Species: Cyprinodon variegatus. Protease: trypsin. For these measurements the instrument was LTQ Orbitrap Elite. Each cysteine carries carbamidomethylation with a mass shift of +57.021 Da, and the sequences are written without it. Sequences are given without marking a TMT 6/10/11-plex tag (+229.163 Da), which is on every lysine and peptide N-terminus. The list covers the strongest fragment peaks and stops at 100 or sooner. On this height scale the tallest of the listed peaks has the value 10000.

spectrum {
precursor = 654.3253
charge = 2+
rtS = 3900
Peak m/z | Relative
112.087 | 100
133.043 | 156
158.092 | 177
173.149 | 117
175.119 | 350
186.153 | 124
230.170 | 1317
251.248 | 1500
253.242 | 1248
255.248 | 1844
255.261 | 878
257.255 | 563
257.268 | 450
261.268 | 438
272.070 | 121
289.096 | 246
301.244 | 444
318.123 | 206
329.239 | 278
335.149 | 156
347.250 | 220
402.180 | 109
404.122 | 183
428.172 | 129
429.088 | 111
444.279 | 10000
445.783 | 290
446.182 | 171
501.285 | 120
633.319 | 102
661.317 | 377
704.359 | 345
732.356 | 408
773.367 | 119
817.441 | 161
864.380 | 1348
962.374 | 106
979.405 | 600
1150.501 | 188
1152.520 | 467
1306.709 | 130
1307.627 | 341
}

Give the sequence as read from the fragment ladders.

The precursor at m/z 654.3253, charge 2+, has a neutral mass of 1306.636 Da.

With water plus a proton (19.018) as the starting point, the y ladder from the C-terminus reads:
y1 175.119: +156.101 = R
y2 335.149: +160.030 = C(+57.02)
y(n) 864.380: +529.231 = an unread stretch
y(n) 979.405: +115.025 = a gap consistent with D
Difference between MH+ and the last y ion: 328.24 = V with the terminal +229.16

From the N-terminus, the b series, with one proton (1.007) as its origin:
b1 329.239: +328.232 = V with the terminal +229.16
b3 501.285: +172.046 = a gap consistent with D + G
b4 661.317: +160.032 = C(+57.02)
b5 732.356: +71.039 = A

b 501.285 plus y 864.380 differs from the neutral mass plus two protons by 57.01 = G
b 732.356 plus y 335.149 differs from the neutral mass plus two protons by 241.15 = a gap consistent with L/I + Q

Putting the steps together: V{115.025}GCA{241.15}CR. This is not a full sequence.

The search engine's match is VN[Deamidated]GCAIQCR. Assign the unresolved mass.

- N[Deamidated]: calculated 115.027, observed 115.025
- IQ: calculated 241.143, observed 241.15
Calculated mass 1306.632 Da; observed 1306.636 Da.

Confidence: 0.99
Marked peaks: 175.119 [y1]; 335.149 [y2]; 864.380 [y7]; 979.405 [y8]; 329.239 [b1]; 501.285 [b3]; 661.317 [b4]; 732.356 [b5]; 158.092 [y1-NH3]; 318.123 [y2-NH3]; 446.182 [y3-NH3]; 962.374 [y8-NH3]; 301.244 [a1]; 633.319 [a4]; 704.359 [a5]; 112.087 [immonium R-NH3]; 133.043 [immonium C(cam)]; 230.170 [tag ion]